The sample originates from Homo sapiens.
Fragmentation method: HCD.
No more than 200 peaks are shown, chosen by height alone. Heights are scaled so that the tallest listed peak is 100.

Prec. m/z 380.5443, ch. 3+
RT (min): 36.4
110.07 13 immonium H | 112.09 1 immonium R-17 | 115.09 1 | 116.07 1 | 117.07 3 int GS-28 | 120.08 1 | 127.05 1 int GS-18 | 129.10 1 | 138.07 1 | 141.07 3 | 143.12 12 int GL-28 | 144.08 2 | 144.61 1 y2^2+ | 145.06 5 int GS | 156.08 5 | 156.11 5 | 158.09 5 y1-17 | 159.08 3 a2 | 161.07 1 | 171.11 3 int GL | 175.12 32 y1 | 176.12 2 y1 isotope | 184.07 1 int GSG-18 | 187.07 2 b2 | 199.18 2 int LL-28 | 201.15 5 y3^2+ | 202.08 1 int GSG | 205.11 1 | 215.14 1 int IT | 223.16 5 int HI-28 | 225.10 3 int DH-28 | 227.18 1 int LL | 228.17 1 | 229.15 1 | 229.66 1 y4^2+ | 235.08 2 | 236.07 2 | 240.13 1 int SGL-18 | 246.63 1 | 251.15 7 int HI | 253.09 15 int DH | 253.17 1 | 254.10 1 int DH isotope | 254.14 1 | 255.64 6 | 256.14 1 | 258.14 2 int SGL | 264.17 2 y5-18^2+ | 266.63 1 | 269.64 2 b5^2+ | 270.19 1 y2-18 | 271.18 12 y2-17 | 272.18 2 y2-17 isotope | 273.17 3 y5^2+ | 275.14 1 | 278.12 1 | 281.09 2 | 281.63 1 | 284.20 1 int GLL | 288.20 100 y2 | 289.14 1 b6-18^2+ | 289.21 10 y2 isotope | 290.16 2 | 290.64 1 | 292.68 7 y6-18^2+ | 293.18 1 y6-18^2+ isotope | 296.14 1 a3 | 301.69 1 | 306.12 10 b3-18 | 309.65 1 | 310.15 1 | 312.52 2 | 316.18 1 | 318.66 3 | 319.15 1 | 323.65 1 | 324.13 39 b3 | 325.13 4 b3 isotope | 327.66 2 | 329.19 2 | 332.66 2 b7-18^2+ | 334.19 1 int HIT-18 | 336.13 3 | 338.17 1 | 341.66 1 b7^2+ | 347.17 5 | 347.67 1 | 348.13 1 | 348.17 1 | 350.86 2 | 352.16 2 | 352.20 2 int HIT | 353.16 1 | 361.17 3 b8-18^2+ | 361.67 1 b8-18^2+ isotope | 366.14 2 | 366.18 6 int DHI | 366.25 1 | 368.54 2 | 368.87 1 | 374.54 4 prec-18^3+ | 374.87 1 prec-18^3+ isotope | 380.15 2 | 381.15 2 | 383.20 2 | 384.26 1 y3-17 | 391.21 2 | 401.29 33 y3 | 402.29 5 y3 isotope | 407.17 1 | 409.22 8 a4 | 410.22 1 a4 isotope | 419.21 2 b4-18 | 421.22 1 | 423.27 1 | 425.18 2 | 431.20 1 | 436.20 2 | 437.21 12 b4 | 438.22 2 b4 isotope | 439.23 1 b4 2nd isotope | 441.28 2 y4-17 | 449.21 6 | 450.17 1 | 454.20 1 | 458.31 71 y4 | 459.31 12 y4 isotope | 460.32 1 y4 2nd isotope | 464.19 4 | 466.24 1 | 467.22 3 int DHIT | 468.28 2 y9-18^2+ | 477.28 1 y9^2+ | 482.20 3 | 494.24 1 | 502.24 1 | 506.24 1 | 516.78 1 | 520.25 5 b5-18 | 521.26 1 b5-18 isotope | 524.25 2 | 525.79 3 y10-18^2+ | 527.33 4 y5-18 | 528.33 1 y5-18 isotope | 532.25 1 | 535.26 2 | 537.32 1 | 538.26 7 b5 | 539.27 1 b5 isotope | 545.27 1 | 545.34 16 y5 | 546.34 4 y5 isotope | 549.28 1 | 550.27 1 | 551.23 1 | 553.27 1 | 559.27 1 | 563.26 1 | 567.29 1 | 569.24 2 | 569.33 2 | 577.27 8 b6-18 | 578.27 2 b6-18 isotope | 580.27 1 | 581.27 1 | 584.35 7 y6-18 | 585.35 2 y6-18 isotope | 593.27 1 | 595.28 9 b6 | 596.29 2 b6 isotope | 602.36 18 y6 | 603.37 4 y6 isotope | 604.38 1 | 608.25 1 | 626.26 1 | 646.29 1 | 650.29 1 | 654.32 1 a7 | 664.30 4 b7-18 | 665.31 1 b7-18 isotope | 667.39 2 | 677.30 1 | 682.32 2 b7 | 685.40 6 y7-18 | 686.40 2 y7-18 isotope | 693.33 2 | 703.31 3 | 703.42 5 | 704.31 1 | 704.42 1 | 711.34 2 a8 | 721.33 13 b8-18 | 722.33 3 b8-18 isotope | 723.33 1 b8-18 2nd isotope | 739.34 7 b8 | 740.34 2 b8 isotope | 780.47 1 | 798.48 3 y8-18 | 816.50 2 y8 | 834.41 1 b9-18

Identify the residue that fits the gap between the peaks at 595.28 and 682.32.
The step is 87.04; serine (S) has residue mass 87.03 and matches it.

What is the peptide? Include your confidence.
ADHITGSGLLR (confident)

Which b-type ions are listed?
b2, b3, b4, b5, b6, b7 and b8.

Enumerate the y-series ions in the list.
y1, y2, y3, y4, y5, y6, y8 and y9.

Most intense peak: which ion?
The peak at m/z 288.20 is the ion y2, which here means the last 2 residues (LR), charge 1+.